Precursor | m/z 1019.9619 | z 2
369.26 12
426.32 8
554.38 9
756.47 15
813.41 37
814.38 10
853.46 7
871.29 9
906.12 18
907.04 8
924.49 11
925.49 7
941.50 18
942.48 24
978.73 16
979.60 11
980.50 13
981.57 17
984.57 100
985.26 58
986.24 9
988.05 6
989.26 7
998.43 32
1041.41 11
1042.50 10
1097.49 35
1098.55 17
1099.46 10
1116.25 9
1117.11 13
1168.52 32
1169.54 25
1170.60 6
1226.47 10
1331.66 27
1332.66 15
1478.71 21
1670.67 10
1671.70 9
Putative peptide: DLGM(ox)GAFYAVGQGSD(cam)QPPR [0.65]; or another sequence or form [0.35]
Ions assigned: 369.26 = y3, 756.47 = y6, 813.41 = y7, 941.50 = y8, 998.43 = y9, 1097.49 = y10, 1168.52 = y11, 1331.66 = y12, 1478.71 = y13, 906.12 = y17^2, 871.29 = b8, 942.48 = b9, 1041.41 = b10, 1226.47 = b12, 1670.67 = b16, 980.50 = y9-18, 981.57 = y9-17, 853.46 = b8-18, 924.49 = b9-18 or y8-17, 814.38 = y7+i, 1169.54 = y11+i, 1332.66 = y12+i, 1671.70 = b16+i

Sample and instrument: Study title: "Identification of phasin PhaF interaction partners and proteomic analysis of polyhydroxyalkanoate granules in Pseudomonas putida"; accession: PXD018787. Sample origin: Pseudomonas putida KT2440. Conditions of this sample: strain: KT2440; material: PHA granules; medium: M63 nitrogen-limited minimal medium with 15 mM sodium octanoate; time: 24 hours; extract: sucrose gradient granule isolation. Proteins were subjected to digestion with trypsin. Data were collected with CID fragmentation on LTQ Orbitrap Velos. The fragment scans are low resolution (about ±0.5 m/z).